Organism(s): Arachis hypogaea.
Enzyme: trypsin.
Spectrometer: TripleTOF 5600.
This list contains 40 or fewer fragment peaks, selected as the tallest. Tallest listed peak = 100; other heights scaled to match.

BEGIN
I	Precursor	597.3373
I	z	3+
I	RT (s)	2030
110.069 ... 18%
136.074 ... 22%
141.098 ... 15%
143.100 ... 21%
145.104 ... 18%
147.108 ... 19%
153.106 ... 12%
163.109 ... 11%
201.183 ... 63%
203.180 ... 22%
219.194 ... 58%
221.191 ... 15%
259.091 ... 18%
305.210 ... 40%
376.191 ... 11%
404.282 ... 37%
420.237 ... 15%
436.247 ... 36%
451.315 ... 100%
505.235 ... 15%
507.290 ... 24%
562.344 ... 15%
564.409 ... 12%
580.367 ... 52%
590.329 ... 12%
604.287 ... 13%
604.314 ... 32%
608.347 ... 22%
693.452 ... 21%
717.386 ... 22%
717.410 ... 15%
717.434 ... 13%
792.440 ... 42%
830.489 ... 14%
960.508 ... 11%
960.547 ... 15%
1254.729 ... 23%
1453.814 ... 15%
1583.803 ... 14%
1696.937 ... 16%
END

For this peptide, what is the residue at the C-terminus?
Arginine, R.

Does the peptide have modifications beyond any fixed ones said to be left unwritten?
Yes. Mods: an iTRAQ 8-plex tag on the N-terminus.

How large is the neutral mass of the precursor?
The neutral mass is 1788.990 Da, from (m/z − 1.00728) × 3.

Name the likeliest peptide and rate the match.
[iTRAQ8plex]-VIEAQDLLVENSR (prob. 99%)

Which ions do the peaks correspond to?
376.191 [y3] | 505.235 [y4] | 604.314 [y5] | 717.386 [y6] | 830.489 [y7] | 404.282 [b1] | 717.434 [b4] | 960.547 [b6] | 305.210 [intact tag]

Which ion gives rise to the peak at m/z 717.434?
The signal at m/z 717.434 corresponds to b4, namely the first 4 residues (VIEA), charge 1+.